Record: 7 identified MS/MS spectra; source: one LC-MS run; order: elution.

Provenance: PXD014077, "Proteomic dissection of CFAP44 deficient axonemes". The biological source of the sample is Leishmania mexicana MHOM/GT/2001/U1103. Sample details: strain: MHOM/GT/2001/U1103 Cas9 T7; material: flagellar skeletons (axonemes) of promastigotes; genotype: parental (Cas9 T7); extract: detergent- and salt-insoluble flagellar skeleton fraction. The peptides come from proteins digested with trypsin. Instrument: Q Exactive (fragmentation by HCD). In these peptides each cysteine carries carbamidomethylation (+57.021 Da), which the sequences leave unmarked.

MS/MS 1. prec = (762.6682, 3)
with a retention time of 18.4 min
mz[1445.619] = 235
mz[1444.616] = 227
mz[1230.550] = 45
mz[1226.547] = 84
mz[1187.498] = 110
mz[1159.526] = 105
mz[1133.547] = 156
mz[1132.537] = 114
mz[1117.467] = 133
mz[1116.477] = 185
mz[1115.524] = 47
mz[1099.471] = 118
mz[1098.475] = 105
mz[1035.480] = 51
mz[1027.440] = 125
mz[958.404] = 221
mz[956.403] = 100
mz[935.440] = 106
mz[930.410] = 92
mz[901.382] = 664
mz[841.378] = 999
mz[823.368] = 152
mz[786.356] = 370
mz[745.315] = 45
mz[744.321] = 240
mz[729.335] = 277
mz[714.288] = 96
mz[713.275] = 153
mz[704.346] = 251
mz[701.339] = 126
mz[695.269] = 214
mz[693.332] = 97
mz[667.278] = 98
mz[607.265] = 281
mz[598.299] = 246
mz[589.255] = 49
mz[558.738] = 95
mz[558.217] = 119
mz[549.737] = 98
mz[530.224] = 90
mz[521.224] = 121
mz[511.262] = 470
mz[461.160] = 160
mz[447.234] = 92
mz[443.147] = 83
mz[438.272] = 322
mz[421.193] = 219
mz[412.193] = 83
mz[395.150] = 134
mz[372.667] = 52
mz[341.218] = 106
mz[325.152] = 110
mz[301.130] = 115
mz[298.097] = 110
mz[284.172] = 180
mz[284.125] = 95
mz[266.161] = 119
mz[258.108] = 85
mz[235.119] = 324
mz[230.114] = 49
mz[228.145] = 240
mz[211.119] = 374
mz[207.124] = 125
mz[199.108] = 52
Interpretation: ARPADSMGN(deam)GTGAAADPHCYHK picked at isotope +1 (0.90)
Fragment annotation: 207.12 (int(PH-CO)), 211.12 (b2-NH3), 228.15 (b2), 230.11 (int(TGA)), 235.12 (int(PH)), 258.11 (int(AAD)), 266.16 (y2-H2O), 284.13 (int(PAD)), 284.17 (y2), 298.10 (int(HC)), 301.13 (int(YH)), 372.67 (y5^2), 395.15 (int(PHC)), 421.19 (y6^2), 447.23 (y3), 461.16 (int(HCY)), 511.26 (b5), 521.22 (b11-H2O^2), 530.22 (b11^2), 549.74 (y9^2), 558.22 (int(PHCY)), 558.74 (b12^2), 589.26 (y4-H2O), 598.30 (b6), 607.27 (y4), 695.27 (int(PHCYH)), 701.34 (a7), 714.29 (b16-NH3^2), 729.34 (b7), 744.32 (y5), 786.36 (b8), 841.38 (y6), 901.38 (b9), 930.41 (a10), 956.40 (y7), 958.40 (b10), 1027.44 (y8), 1098.48 (y9), 1099.47 (y9 iso1), 1116.48 (b12), 1187.50 (b13), 1226.55 (y11), 1444.62 (b16), 1445.62 (b16 iso1)

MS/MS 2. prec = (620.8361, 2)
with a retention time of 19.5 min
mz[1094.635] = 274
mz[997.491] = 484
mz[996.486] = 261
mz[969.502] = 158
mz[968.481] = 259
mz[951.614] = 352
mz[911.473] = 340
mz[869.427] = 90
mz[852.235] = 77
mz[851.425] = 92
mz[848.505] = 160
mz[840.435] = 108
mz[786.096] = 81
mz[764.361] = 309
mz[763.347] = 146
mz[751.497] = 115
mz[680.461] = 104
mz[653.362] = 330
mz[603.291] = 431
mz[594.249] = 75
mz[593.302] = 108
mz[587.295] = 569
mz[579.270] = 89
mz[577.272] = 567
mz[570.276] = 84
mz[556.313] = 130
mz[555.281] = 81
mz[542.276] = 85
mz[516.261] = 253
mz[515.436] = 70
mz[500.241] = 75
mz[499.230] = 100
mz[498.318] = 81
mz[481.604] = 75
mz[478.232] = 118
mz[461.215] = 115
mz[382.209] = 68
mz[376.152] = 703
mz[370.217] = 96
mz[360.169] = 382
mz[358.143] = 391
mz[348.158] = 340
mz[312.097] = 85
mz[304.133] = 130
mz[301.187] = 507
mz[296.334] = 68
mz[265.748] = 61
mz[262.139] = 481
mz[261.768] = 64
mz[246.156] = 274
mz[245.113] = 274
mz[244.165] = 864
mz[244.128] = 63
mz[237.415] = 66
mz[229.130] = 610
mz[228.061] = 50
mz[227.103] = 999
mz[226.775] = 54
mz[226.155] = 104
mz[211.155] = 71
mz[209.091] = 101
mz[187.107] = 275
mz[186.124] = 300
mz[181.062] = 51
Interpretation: RVMEAPPSAGPK picked at isotope +1 (0.90)
Fragment annotation: 226.16 (y2-H2O), 244.17 (y2), 301.19 (y3), 499.23 (b4-NH3), 516.26 (b4), 542.28 (y11^2), 556.31 (y6), 570.28 (b5-NH3), 587.30 (b5), 653.36 (y7), 996.49 (b10), 997.49 (b10 iso1)

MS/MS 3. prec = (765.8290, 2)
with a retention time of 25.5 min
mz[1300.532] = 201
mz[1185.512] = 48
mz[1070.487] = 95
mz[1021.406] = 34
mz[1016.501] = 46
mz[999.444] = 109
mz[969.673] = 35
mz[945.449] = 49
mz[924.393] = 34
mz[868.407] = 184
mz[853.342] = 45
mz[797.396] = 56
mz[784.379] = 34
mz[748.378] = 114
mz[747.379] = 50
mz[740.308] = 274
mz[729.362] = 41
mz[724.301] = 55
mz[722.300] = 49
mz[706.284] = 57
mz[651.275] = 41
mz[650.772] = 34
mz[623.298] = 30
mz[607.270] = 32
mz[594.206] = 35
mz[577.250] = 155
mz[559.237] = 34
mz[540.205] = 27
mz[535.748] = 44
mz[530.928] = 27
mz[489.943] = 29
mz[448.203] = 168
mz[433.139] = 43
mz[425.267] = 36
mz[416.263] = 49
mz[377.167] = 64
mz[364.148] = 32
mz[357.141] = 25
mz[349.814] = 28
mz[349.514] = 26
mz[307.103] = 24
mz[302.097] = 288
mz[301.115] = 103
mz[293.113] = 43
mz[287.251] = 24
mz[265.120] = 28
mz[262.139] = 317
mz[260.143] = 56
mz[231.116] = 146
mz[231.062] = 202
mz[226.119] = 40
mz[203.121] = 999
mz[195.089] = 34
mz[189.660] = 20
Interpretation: MVN(deam)DAMKYEADDK (0.90)
Fragment annotation: 203.12 (a2), 231.06 (int(N(deam)D)), 231.12 (b2), 260.14 (int(MK)), 262.14 (y2), 265.12 (int(YE-CO)), 293.11 (int(YE)), 302.10 (int(N(deam)DA)), 364.15 (int(YEA)), 377.17 (y3), 433.14 (int(N(deam)DAM)), 448.20 (y4), 535.75 (y9^2), 559.24 (y5-H2O), 577.25 (y5), 650.77 (y11^2), 651.28 (y11^2 iso1), 722.30 (y6-H2O), 740.31 (y6), 868.41 (y7), 999.44 (y8), 1070.49 (y9), 1185.51 (y10), 1300.53 (y11)

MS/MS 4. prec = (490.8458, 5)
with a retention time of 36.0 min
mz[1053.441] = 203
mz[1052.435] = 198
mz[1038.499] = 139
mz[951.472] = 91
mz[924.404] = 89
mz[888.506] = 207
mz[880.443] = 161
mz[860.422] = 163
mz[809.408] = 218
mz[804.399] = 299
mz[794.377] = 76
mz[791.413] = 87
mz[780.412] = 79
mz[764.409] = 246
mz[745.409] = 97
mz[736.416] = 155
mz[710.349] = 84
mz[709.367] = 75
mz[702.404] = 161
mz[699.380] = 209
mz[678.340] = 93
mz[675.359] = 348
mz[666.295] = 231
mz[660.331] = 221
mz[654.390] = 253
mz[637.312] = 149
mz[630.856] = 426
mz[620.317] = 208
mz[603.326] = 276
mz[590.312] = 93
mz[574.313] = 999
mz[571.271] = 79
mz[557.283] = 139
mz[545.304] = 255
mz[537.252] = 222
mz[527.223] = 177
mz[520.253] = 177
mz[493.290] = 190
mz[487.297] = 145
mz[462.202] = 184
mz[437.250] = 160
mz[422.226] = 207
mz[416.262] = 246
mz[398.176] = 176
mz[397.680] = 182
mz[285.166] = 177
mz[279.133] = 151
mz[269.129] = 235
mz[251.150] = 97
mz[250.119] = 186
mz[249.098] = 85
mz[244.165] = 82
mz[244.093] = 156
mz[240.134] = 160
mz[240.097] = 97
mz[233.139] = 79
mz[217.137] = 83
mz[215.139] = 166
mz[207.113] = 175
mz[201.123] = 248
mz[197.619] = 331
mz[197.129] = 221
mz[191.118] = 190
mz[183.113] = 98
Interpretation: RQHDEQEEHIAFLRDEQLR picked at isotope +1 (0.99)
Fragment annotation: 269.13 (b4^2), 285.17 (b2), 397.68 (b6^2), 416.26 (y3), 422.23 (b3), 462.20 (b7^2), 537.25 (b4), 545.30 (y4), 574.31 (y9^2), 630.86 (y10^2), 660.33 (y5), 666.30 (b5), 699.38 (y11^2), 1052.44 (b8), 1053.44 (b8 iso1)

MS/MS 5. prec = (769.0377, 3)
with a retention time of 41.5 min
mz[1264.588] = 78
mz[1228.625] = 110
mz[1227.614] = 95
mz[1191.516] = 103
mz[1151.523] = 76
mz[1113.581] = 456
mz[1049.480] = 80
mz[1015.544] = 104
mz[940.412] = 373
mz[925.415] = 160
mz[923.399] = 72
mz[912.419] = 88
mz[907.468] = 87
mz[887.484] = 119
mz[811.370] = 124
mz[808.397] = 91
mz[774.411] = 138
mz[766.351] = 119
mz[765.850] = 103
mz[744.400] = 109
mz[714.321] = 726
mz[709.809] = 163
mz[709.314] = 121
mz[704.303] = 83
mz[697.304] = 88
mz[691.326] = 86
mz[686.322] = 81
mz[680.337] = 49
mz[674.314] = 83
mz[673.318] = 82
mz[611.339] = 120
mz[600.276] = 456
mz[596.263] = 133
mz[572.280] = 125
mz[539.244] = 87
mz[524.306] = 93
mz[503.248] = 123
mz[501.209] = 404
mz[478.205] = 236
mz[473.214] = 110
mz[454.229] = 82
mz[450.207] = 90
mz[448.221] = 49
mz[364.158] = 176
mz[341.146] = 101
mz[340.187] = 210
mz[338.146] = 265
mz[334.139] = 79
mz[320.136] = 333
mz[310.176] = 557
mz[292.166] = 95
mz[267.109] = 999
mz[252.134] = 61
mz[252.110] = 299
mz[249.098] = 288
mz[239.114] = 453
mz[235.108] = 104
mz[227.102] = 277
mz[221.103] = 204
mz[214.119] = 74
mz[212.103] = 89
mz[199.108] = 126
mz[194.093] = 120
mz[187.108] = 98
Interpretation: HEAYVNPEHNPELYSTLYK picked at isotope +1 (0.99)
Fragment annotation: 199.11 (int(PE-CO)), 212.10 (int(NP)), 214.12 (int(VN)), 227.10 (int(PE)), 235.11 (int(AY)), 239.11 (a2), 249.10 (b2-H2O), 252.11 (int(HN)), 267.11 (b2), 292.17 (y2-H2O), 310.18 (y2), 320.14 (b3-H2O), 338.15 (b3), 340.19 (int(PEL)), 341.15 (int(NPE)), 364.16 (int(PEH)), 448.22 (int(AYVN)), 454.23 (int(NPEL)), 473.21 (a4), 478.21 (int(NPEH)), 501.21 (b4), 503.25 (int(PELY)), 524.31 (y4), 539.24 (b9^2), 572.28 (a5), 596.26 (b10^2), 600.28 (b5), 611.34 (y5), 686.32 (a6), 691.33 (int(PELYST)), 704.30 (int(PEHNPE)), 709.31 (b12^2), 714.32 (b6), 765.85 (b13^2), 766.35 (b13^2 iso1), 774.41 (y6), 811.37 (b7), 887.48 (y7), 912.42 (a8), 940.41 (b8), 1113.58 (y9), 1191.52 (b10), 1227.61 (y10), 1228.63 (y10 iso1)

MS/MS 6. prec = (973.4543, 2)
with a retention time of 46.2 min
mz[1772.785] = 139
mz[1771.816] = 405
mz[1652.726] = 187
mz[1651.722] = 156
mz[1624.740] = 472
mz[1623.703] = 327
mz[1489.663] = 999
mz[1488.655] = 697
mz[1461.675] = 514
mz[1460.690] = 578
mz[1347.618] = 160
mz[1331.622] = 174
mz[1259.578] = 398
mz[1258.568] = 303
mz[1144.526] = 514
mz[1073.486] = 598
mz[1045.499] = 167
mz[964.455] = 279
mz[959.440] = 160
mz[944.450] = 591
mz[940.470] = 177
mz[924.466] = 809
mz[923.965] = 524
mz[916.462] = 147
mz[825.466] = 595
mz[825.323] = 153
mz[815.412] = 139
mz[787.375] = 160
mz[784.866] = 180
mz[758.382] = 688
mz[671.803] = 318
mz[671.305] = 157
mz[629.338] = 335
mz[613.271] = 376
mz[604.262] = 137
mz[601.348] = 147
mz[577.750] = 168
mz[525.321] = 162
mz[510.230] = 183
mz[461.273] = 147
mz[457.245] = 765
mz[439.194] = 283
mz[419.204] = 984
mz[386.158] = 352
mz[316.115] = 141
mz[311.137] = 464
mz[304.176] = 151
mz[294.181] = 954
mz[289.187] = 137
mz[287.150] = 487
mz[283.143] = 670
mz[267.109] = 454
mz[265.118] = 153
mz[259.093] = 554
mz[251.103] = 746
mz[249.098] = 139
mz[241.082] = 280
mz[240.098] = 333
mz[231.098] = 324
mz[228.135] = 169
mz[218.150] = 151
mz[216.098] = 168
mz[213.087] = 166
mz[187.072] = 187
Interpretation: FRDPIEGEEANTEYFK picked at isotope +1 (0.99)
Fragment annotation: 287.15 (b2-NH3), 294.18 (y2), 304.18 (b2), 316.12 (int(EGE)), 419.20 (b3), 457.25 (y3), 601.35 (a5), 629.34 (b5), 671.31 (b12-H2O^2), 671.80 (b12-NH3^2), 758.38 (b6), 815.41 (b7), 944.45 (b8), 1045.50 (a9), 1073.49 (b9), 1144.53 (b10), 1258.57 (b11), 1259.58 (b11 iso1), 1488.66 (b13), 1489.66 (b13 iso1), 1623.70 (y14-H2O), 1651.72 (b14), 1652.73 (b14 iso1)

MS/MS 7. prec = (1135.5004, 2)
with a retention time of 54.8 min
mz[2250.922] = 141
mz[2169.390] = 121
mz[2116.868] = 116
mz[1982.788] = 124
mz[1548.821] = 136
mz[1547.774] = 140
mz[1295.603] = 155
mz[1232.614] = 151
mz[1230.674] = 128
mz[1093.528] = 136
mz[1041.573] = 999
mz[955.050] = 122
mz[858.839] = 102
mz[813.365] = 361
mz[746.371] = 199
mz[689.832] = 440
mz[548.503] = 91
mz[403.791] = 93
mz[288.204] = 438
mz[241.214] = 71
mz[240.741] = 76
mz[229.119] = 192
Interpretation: VEATEDMDERFAEAEEELR picked at isotope +1 (0.90)
Fragment annotation: 229.12 (b2), 288.20 (y2), 689.83 (y11^2), 746.37 (y6), 1093.53 (y9)